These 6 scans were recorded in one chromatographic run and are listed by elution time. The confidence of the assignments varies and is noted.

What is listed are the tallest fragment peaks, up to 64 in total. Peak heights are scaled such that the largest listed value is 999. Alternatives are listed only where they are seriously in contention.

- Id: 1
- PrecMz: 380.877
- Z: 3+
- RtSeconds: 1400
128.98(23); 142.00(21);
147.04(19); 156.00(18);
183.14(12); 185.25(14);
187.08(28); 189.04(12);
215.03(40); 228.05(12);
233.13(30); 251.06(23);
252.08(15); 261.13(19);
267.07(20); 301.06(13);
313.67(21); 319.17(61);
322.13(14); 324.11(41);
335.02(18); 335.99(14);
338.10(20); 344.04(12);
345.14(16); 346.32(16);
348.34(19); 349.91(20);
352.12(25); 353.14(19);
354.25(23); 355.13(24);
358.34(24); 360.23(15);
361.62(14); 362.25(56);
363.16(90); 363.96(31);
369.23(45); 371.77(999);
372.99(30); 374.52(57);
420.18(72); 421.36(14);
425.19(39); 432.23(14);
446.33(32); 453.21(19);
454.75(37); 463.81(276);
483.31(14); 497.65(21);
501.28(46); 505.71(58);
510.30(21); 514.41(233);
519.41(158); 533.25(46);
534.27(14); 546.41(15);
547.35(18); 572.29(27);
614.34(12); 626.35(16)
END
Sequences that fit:
1) LTYHGHSVVK (good, 85%)
Share of listed intensity explained: 19%
Backbone bonds with an ion: 5 of 9
Taxon: Thermaerobacillus caldiproteolyticus
Order not fixed by the main ion series: Y3-H4, S7-K10
Matched peaks: 463.81 is y8^2; 514.41 is y9^2; 215.03 is b2; 572.29 is b5; 355.13 is b6^2; 313.67 is y6^2

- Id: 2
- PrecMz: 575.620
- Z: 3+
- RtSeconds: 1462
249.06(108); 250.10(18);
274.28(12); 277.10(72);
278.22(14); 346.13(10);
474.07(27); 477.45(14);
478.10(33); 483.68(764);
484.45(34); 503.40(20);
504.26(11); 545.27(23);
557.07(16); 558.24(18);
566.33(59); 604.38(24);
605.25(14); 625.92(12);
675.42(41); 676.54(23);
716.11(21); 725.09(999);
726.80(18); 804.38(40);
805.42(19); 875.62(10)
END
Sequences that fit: not identified

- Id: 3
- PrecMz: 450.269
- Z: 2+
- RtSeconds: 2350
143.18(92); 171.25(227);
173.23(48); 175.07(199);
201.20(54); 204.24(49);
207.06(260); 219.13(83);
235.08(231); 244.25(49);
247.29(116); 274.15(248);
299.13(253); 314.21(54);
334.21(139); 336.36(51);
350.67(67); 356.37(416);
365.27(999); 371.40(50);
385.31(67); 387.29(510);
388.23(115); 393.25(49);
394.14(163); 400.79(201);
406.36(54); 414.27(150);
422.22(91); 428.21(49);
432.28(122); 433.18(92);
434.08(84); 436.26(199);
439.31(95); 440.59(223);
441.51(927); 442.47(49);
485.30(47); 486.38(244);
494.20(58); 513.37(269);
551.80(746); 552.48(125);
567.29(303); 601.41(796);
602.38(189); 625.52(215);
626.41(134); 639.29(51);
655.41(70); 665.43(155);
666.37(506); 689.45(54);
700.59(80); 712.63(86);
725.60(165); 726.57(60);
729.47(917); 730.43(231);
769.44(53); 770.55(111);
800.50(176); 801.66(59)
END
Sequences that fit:
1) VAQELIAR (tentative, 60%)
Matched peaks: 365.27 is y6^2; 441.51 is precursor-H2O^2; 729.47 is y6; 601.41 is y5; 299.13 is b3; 730.43 is y6 isotope; 171.25 is b2; 400.79 is y7^2; 175.07 is y1; 602.38 is y5 isotope; 800.50 is y7; 725.60 is b7; 143.18 is a2; 726.57 is b7 isotope; 801.66 is y7 isotope; 428.21 is b4

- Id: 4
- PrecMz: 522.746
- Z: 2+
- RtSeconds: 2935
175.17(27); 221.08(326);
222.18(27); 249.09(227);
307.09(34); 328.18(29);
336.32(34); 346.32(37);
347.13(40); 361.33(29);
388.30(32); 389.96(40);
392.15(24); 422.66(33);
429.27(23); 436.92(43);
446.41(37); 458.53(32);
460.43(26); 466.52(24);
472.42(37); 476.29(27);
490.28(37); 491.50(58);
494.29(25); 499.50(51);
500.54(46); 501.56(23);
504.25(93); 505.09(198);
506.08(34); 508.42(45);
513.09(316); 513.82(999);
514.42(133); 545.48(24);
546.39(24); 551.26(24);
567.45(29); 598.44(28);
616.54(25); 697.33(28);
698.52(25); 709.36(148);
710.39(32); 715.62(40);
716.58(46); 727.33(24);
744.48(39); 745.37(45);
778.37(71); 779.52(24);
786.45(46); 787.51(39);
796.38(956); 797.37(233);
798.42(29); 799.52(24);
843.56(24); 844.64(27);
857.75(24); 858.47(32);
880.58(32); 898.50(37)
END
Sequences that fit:
1) TFSGTMIC[Carbamidomethyl]K (fair, 80%)
Matched peaks: 513.82 is precursor-H2O^2; 796.38 is y7; 221.08 is a2; 797.37 is y7 isotope; 249.09 is b2; 709.36 is y6; 778.37 is y7-H2O; 898.50 is b8; 307.09 is y2; 476.29 is b5-H2O; 494.29 is b5; 551.26 is y4; 779.52 is y7-H2O isotope

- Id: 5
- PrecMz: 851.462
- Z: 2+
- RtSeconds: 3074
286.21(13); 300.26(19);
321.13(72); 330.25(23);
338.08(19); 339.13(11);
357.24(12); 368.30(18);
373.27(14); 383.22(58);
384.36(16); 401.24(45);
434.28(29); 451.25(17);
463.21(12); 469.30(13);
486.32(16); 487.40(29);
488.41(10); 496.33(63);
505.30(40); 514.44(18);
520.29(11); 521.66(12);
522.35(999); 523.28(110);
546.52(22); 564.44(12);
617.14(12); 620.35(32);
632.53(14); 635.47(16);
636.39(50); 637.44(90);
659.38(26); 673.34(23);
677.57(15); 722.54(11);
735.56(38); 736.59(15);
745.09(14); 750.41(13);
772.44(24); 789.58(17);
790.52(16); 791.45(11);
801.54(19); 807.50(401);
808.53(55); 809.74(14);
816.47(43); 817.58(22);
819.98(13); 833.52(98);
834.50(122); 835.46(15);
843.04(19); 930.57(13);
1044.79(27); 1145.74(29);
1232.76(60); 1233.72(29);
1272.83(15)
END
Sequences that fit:
1) TLAALSTNEKNEALAR (good, 90%)
Share of listed intensity explained: 38%
Backbone bonds with an ion: 4 of 15
Taxon: Thermaerobacillus caldiproteolyticus
Order not fixed by the main ion series: T1-L5, E9-R16
Matched peaks: 522.35 is y9^2; 1232.76 is y11; 735.56 is y14-H2O^2; 1145.74 is y10; 1233.72 is y11 isotope; 1044.79 is y9; 772.44 is b8

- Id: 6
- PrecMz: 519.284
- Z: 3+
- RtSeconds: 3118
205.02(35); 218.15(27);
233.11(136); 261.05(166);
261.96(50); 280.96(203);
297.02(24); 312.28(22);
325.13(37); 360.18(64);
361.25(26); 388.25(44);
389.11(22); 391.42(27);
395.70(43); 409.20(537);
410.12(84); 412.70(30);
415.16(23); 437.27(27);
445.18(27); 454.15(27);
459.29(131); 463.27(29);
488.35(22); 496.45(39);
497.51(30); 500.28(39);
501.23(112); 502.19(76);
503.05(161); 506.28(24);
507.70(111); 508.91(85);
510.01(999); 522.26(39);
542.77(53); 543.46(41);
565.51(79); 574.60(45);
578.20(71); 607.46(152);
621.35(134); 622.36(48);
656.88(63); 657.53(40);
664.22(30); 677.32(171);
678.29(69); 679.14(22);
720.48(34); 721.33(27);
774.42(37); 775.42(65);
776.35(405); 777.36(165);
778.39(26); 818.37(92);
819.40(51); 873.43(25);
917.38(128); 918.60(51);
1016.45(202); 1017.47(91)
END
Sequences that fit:
1) ENVENHIVVLPHR (good, 95%)
Share of listed intensity explained: 30%
Backbone bonds with an ion: 7 of 12
Taxon: Thermaerobacillus caldiproteolyticus
Order not fixed by the main ion series: E1-N2, E4-I7, H12-R13
Matched peaks: 409.20 is y3; 1016.45 is b9-H2O; 607.46 is y10^2; 621.35 is y5; 459.29 is b8-H2O^2; 917.38 is b8-H2O; 818.37 is b7-H2O; 1017.47 is b9-H2O isotope; 410.12 is y3 isotope; 656.88 is y11^2; 622.36 is y5 isotope; 522.26 is y4; 325.13 is b3-H2O; 720.48 is y6; 454.15 is b4-H2O; 312.28 is y2

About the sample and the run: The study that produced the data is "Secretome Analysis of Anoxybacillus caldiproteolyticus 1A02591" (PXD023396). The sample comes from Thermaerobacillus caldiproteolyticus. Culture supernatant after 12 h at 55°C in casein medium; proteins precipitated with TCA/acetone, denatured in guanidine-HCl, reduced, alkylated, trypsin digested, ZipTip C18 desalted; LC-MS/MS on LTQ Orbitrap Elite. Experimental condition: strain: 1A02591; material: culture supernatant (secretome); medium: casein medium (0.3% casein, 0.2% yeast extract, artificial seawater, pH 7.5); time: 12 h growth at 55°C; extract: TCA/acetone precipitated proteins, trypsin digest; genome: JAEILW000000000. Proteolysis: trypsin. The peptide ions were fragmented by CID; the mass spectrometer was LTQ Orbitrap Elite. Fragment masses are of low resolution, good to about 0.5 m/z.